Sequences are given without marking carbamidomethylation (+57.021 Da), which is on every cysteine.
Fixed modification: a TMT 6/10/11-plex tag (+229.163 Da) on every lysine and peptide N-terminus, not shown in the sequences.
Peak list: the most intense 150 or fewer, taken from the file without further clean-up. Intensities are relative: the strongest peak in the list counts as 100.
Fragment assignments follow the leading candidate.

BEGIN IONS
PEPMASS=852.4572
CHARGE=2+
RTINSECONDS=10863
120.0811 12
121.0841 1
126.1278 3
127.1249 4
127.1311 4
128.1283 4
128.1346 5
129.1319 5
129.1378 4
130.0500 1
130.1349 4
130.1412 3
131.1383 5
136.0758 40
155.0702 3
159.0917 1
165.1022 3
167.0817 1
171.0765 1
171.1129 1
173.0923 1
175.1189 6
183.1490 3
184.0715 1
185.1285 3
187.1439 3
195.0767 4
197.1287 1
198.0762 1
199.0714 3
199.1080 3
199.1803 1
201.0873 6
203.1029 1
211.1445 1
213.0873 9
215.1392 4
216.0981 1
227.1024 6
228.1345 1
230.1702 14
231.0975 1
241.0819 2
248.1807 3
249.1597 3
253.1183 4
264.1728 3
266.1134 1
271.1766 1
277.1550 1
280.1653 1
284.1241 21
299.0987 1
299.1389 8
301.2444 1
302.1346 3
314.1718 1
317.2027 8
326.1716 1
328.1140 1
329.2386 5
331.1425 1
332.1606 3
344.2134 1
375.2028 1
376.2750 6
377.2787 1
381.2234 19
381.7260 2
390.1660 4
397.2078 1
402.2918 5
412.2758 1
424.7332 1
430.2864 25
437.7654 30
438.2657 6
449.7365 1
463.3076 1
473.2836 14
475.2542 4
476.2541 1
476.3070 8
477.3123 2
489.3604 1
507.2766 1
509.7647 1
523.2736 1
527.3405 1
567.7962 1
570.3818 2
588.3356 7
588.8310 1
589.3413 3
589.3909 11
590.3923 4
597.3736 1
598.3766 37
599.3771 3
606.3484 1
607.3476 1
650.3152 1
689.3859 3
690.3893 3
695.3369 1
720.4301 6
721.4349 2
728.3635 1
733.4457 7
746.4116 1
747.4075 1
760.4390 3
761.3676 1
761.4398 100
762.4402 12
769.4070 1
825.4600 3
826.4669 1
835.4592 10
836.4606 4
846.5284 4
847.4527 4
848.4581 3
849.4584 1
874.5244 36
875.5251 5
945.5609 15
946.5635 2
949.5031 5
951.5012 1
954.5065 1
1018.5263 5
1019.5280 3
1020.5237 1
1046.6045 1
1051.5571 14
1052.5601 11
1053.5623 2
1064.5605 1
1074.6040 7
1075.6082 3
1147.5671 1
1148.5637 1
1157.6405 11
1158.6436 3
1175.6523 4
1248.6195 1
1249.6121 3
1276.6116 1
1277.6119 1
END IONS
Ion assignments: y2 +YA = 253.1183, b1 +S = 317.2027, b2 +I = 430.2864, b3 +P = 527.3405, b4 +A = 598.3766, b5 +Y = 761.4398, b6 +L = 874.5244, b7 +A = 945.5609, b8 +E = 1074.6040, b9 +T = 1175.6523, b2-H2O = 412.2758, b9-H2O = 1157.6405, a2 = 402.2918, a4 = 570.3818, a5 = 733.4457, a6 = 846.5284, a8 = 1046.6045, int(AE-CO) = 173.0923, int(IP-CO) = 183.1490, int(LA) = 185.1285, int(TL-CO) = 187.1439, int(TL-H2O) = 197.1287, int(AE) = 201.0873, int(ET-CO) = 203.1029, int(IP) = 211.1445, int(ET-H2O) = 213.0873, int(TL) = 215.1392, int(ET) = 231.0975, int(YL-CO) = 249.1597, int(YL) = 277.1550, int(AET-H2O) = 284.1241, int(AET) = 302.1346, int(LAE) = 314.1718, int(PAY) = 332.1606, Y immonium = 136.0758, whole tag = 230.1702, reporter = 126.1278, reporter = 127.1249, reporter = 127.1311, reporter = 128.1283, reporter = 128.1346, reporter = 129.1319, reporter = 129.1378, reporter = 130.1349, reporter = 130.1412, reporter = 131.1383, b4+i = 599.3771, b5+i = 762.4402, b6+i = 875.5251, b7+i = 946.5635, b8+i = 1075.6082, b9-H2O+i = 1158.6436
Proposed peptide: SIPAYLAETLYYA
Conf.: secure
Could also be: none in contention
Error: -1.3 ppm
Bonds covered: 10 of 12
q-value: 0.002
Species: Homo sapiens
Termini: one end was not made by the enzyme
Residues the ladder does not order: L10-Y11, Y12-A13

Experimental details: The material is from Homo sapiens. Sample details: material: lung tissue; clinical group: never-smoker lung adenocarcinoma without EGFR or ALK alteration; extract: tryptic peptides, high-pH reversed-phase fraction, global proteome; fraction: 10. Cleaved with trypsin. Precursors were fragmented using HCD; instrument: Q Exactive.